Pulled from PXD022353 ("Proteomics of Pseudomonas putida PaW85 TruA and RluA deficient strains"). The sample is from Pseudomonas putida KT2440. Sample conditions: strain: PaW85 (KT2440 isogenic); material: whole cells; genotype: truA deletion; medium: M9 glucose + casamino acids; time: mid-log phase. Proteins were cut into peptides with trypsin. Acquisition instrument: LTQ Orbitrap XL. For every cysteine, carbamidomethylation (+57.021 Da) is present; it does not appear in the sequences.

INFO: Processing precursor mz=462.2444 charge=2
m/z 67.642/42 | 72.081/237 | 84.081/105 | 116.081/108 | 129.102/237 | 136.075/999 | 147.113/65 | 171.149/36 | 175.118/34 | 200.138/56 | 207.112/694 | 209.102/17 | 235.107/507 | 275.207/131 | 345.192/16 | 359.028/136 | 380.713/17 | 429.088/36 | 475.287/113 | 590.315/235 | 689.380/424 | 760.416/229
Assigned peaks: y1 +K (147.113), y2 +K (275.207), y4 +AE (475.287), y5 +D (590.315), y6 +V (689.380), y6^2 (345.192), y7 +A (760.416), y7^2 (380.713), b2 +YA (235.107), y1-H2O (129.102), a2 (207.112), Imm-V (72.081), Imm-K-NH3 (84.081), Imm-Y (136.075)
First choice: YAVDAEKK (near certain)
Formula: C41H66N10O14 | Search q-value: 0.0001 | Observed mass: 922.474 Da